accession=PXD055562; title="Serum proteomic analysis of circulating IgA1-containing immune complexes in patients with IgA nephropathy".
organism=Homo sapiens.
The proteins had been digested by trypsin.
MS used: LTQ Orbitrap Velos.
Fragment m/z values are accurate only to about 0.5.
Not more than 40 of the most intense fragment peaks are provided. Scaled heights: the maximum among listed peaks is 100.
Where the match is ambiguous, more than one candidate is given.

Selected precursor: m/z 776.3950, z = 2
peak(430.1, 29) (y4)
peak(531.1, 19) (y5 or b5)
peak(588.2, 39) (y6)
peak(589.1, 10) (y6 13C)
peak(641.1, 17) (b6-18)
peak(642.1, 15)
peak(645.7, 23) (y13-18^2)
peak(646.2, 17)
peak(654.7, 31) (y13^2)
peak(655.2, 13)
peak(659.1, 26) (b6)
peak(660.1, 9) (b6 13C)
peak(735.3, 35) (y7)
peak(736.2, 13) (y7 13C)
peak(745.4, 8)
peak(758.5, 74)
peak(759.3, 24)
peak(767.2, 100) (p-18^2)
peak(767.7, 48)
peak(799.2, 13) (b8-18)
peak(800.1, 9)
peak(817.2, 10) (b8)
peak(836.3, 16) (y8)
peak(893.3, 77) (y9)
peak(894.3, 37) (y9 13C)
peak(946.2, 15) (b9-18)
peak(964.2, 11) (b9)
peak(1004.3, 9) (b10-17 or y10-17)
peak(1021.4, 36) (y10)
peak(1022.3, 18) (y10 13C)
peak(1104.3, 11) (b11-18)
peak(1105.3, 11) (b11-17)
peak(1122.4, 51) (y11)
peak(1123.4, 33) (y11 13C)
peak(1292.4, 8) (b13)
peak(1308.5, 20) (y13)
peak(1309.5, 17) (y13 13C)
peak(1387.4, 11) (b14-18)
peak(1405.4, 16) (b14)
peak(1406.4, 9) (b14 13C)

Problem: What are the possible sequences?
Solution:
1. GWGETQGTFGTGLLK	confident, 99%

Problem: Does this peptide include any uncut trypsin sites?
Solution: Zero missed sites.